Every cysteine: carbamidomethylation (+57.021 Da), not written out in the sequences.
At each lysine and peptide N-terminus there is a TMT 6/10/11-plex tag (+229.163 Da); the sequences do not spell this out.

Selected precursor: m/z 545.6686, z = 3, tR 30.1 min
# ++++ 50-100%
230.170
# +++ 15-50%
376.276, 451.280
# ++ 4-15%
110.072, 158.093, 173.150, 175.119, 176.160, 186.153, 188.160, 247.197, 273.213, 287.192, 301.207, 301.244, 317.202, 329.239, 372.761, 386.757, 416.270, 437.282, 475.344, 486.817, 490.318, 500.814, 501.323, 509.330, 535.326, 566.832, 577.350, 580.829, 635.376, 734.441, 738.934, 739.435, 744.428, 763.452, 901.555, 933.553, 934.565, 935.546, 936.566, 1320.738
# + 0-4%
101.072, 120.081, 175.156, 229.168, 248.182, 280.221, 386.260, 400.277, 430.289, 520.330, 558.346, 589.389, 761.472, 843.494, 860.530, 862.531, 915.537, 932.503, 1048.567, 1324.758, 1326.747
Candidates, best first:
  KGQEVCVK | high
Explained intensity: 41%; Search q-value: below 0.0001; Protein match: Eukaryotic translation initiation factor 5B (Eif5b, Q05D44); Location: 1149-1156; Measured neutral mass: 1633.984 Da
Peaks accounted for:
230.170: cleaved tag
376.276: y1
451.280: b4^2+
635.376: y3
386.757: b3^2+
475.344: y2
580.829: b6^2+
901.555: b4
500.814: b5^2+
734.441: y4
1048.567: y7
101.072: immonium Q

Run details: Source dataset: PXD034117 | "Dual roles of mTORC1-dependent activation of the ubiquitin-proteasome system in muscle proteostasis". The material is from Mus musculus. Protease used: trypsin. What were the spectra measured on? Q Exactive HF.